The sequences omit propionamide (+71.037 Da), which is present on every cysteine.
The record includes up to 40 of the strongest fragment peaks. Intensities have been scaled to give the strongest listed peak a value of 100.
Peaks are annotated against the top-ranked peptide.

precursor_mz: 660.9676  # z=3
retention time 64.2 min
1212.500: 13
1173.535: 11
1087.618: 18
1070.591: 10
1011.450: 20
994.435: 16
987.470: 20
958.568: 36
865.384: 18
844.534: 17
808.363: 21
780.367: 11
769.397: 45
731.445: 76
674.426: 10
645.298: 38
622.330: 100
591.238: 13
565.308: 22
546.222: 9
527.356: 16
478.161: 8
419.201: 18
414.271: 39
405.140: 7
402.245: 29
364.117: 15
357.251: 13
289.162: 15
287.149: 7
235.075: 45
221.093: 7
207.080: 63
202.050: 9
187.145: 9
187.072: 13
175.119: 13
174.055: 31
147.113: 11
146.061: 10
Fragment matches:
175.119 y1
289.162 y2
402.245 y3
565.308 y4
622.330 y5
769.397 y6
987.470 y7
1173.535 y9
419.201 b3
645.298 b5
808.363 b6
865.384 b7
994.435 b8
1212.500 b9
287.149 b2-NH3
780.367 a6
187.072 int. GE
221.093 int. YG
405.140 int. GEW(+31.99)
Peptide: FRDPEYGEW(+31.99)FGYLNR 90%
Precursor error: +0.4 ppm; Share of listed intensity explained: 47%; Backbone bonds with an ion: 11 of 14; From protein: N-acylglucosamine 2-epimerase (RENBP, Q2KIS1); Order taken from the database: F1-D3, P4-E5

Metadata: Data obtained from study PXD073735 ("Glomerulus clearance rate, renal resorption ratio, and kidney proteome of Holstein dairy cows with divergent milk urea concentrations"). Sample from Bos taurus. Sample details: strain: German Holstein; material: kidney cortex and medulla; medium: total mixed ration, 15% crude protein. The enzyme used for digestion was trypsin. Spectra were acquired on Q Exactive HF.